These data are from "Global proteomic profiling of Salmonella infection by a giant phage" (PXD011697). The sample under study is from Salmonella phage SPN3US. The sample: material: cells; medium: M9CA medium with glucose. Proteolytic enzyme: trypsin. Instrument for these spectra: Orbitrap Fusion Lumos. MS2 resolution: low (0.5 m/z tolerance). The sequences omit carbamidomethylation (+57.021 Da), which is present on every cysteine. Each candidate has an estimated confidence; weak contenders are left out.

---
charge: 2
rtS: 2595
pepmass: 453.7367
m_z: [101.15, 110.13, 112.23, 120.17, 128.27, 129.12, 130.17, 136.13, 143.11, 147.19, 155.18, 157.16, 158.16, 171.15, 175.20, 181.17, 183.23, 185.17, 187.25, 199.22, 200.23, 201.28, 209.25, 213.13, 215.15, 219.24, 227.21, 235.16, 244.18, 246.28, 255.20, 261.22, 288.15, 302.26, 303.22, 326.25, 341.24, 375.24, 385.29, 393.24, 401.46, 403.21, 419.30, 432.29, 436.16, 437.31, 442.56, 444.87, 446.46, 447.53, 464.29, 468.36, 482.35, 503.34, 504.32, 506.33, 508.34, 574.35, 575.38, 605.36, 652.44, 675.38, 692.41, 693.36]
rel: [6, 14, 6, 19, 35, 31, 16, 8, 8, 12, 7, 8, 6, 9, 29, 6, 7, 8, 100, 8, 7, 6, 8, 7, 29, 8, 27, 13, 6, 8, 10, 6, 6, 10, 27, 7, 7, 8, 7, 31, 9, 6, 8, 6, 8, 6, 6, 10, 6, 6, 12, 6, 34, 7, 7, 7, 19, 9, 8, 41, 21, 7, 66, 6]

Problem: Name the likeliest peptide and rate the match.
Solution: TLSPDFAR - 99%

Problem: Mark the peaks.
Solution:
a2 187.25
y6 692.41
y5 605.36
y3 393.24
b2 215.15
y1 175.20
y5(2+) 303.22
immonium F 120.17
y4 508.34
b3 302.26
precursor-H2O(2+) 444.87
y3-H2O 375.24
y1-H2O 157.16
y2 246.28
y6-NH3 675.38
y6 isotope 693.36

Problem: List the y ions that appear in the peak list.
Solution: y1, y2, y3, y4, y5 and y6.

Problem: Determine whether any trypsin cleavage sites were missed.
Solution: Zero.